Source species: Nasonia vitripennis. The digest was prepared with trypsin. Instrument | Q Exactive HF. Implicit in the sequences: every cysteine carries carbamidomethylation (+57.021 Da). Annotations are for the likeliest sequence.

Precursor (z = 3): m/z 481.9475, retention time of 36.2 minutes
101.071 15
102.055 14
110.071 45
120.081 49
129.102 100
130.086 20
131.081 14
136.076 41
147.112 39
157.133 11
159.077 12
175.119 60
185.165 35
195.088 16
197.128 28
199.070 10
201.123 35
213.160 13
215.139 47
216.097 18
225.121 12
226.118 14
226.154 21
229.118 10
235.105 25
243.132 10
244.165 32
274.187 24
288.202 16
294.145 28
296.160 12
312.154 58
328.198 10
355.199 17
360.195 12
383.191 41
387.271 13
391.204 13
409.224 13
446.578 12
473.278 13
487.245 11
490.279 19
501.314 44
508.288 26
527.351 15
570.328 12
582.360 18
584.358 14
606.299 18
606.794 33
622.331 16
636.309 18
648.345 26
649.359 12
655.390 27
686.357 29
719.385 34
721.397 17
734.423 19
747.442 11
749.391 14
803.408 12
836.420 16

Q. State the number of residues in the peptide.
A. Length: 13 residues.

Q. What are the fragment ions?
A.
ion	m/z
y1 +K	147.11
y2 +P	244.17
y5 +PQL	582.36
b2 +HG	195.09
b4 +LT	409.22
b5 +V	508.29
b12++	649.36
y1-H2O	129.10
y1-NH3	130.09
y2-H2O	226.15
b4-H2O	391.20
b5-H2O	490.28
imm. Q	101.07
imm. E	102.06
imm. H	110.07

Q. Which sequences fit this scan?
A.
#1 HGLTVPKEPQLPK, probability 0.99

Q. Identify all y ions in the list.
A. y1, y2 and y5.

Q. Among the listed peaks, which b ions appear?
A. b2, b4, b5 and b12.

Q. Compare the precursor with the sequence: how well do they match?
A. The error is -2.7 ppm, given a calculated m/z of 481.9488.